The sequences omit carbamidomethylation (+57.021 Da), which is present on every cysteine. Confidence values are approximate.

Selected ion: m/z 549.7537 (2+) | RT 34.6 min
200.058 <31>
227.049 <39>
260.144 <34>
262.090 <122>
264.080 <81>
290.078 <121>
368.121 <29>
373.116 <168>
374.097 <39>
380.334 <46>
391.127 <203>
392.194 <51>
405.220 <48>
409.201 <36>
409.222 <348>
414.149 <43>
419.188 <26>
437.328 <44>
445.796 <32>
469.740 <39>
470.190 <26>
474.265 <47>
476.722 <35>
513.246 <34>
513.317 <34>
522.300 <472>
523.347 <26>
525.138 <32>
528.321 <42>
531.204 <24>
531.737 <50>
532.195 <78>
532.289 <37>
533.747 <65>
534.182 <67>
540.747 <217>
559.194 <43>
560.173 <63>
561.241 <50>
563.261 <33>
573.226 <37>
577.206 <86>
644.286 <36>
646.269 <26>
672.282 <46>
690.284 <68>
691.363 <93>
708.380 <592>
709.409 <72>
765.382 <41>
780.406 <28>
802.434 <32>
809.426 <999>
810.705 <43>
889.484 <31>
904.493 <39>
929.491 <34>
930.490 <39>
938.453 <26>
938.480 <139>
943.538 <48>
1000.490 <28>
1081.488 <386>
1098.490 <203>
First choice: CETWIFSR, 0.99
Modifications: only the fixed ones
Monoisotopic mass: 1097.4964 Da
Intensity explained: 62%
Bond coverage: 5 of 7
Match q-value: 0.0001
Peak annotations:
mz,ion
409.222,y3
522.300,y4
708.380,y5
809.426,y6
405.220,y6^2
938.480,y7
469.740,y7^2
290.078,b2
391.127,b3
577.206,b4
690.284,b5
392.194,y3-17
691.363,y5-17
373.116,b3-18
559.194,b4-18
672.282,b5-18
262.090,a2
540.747,precursor-18^2

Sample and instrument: Sampled organism(s): Caulobacter vibrioides NA1000. Sample details: strain: NA1000; medium: PYE. Enzymatic digestion was performed using trypsin. The spectra were recorded on timsTOF Pro.